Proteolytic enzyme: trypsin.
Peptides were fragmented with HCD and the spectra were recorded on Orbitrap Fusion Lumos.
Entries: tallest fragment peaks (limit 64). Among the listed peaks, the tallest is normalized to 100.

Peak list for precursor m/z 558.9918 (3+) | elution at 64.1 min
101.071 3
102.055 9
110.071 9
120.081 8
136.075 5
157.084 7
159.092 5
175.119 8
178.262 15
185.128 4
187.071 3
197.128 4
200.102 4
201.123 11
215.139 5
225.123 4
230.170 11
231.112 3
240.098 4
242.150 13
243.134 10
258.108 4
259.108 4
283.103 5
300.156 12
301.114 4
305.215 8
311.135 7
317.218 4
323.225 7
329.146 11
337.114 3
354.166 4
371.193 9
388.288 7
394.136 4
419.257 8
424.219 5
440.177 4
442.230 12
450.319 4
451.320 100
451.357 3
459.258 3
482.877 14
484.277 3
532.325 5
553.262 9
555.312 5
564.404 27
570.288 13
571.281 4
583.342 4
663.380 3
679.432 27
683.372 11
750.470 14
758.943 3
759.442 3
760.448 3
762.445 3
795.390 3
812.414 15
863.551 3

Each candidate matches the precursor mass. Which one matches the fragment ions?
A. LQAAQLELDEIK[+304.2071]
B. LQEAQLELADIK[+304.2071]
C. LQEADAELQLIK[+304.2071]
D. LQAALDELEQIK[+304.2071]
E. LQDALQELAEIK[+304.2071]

Choice B, LQEAQLELADIK[+304.2071].

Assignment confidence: 99%
Assigned peaks:
imm(Q) 101.07
imm(E) 102.06
LA internal 185.13
AD internal 187.07
AQ internal 200.10
LE-CO internal 215.14
b2-NH3 225.12
QE-H2O internal 240.10
b2 242.15
LE internal 243.13
QE internal 258.11
LAD internal 300.16
tag ion 305.22
QEA-H2O internal 311.14
QEA internal 329.15
b3-NH3 354.17
b3 371.19
b4-H2O 424.22
b4 442.23
y1 451.32
QLEL internal 484.28
b5-NH3 553.26
y2 564.40
b5 570.29
y3 679.43
b6 683.37
y4 750.47
b7-NH3 795.39
b7 812.41
y5 863.55